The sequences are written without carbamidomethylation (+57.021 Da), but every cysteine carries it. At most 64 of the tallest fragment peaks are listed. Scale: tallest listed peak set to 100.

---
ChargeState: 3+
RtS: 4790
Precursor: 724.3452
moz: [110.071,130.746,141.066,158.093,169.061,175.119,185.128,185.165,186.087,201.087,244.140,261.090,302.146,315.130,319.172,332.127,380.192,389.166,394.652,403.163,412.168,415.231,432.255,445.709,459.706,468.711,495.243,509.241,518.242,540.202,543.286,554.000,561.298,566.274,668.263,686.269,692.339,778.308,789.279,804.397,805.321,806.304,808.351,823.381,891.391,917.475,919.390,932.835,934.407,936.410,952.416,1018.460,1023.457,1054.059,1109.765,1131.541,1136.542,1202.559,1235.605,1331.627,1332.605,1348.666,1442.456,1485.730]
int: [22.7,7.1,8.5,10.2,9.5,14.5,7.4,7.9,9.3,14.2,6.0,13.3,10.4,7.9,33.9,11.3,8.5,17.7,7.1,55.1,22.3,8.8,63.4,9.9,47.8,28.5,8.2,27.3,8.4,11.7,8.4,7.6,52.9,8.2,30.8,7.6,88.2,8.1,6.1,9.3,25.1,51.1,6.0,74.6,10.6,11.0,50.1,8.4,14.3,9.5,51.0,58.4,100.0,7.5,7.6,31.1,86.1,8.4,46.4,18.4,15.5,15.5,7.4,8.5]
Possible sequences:
#1 QGENQEHLVIAEMMELGSR: almost certain
Bonds covered: 14 of 18
Stretches of unproven order: Q1-G2, N4-E6, G17-S18
Matched peaks: y1 175.119; y3 319.172; y4 432.255; y5 561.298; y6 692.339; y7 823.381; y8 952.416; y9 1023.457; y10 1136.542; y11 1235.605; y13 1485.730; b2 186.087; b3 315.130; b6 686.269; b7^2 412.168; b8 936.410; b8^2 468.711; b9^2 518.242; b12 1348.666; y2-18 244.140; y3-17 302.146; y4-17 415.231; y5-18 543.286; y8-18 934.407; b2-17 169.061; b5-17 540.202; b6-18 668.263; b7-18 805.321; b7-17 806.304; b7-18^2 403.163; b8-17 919.390; b8-18^2 459.706; b9-17 1018.460; b9-18^2 509.241; b10-17 1131.541; b10-17^2 566.274; b11-17 1202.559; b12-17 1331.627; a2 158.093; int IA 185.128; int AE 201.087; int EM 261.090; int AEM 332.127; int EHL 380.192; H immonium 110.071

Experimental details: The sample derives from Homo sapiens. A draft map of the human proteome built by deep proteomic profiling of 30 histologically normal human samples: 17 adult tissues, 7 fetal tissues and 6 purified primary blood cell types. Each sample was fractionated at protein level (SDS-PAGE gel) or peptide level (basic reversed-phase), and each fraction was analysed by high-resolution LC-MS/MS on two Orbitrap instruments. Sample conditions: clinical group: histologically normal; time: adult; material: testis; extract: basic reversed-phase peptide fractionation; method: basic reversed-phase fractionation, LTQ Orbitrap Elite; fraction: 11. The sample was digested using trypsin. The fragmentation method was HCD.